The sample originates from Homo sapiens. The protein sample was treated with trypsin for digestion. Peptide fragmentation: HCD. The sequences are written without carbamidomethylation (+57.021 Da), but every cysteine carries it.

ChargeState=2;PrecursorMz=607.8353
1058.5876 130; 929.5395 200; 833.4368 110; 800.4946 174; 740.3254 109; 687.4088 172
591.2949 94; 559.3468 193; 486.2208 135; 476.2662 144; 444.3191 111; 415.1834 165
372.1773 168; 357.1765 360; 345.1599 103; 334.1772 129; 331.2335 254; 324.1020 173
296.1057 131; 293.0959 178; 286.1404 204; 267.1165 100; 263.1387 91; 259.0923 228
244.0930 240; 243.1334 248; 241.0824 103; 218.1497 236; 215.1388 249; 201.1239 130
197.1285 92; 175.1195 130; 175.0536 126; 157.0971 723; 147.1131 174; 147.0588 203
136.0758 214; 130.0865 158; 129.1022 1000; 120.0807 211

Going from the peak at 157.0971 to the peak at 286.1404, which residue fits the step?
The two peaks differ by 129.0433; this matches glutamate (E), residue mass 129.0426.

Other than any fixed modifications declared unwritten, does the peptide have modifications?
Yes, specifically carbamylation on the N-terminus.

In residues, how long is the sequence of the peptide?
Length: 10 residues.

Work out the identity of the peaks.
147.1131 (y1 +K); 218.1497 (y2 +A); 331.2335 (y3 +L); 444.3191 (y4 +I); 559.3468 (y5 +D); 687.4088 (y6 +Q); 800.4946 (y7 +L); 929.5395 (y8 +E); 1058.5876 (y9 +E); 157.0971 (b1 +[Carbamyl]-L); 286.1404 (b2 +E); 415.1834 (b3 +E); 130.0865 (y1-17); 201.1239 (y2-17); 129.1022 (a1); 215.1388 (internal-EL-28); 241.0824 (internal-EE-18); 243.1334 (internal-EL); 244.0930 (internal-QD); 259.0923 (internal-EE); 357.1765 (internal-LQD); 372.1773 (internal-EEL); 486.2208 (internal-ELQD)

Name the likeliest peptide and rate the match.
* [Carbamyl]-LEELQDILAK: firm

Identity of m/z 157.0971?
The ion b1 gives the peak at m/z 157.0971; it corresponds to the first residue (L), charge 1+.

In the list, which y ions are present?
y1, y2, y3, y4, y5, y6, y7, y8 and y9.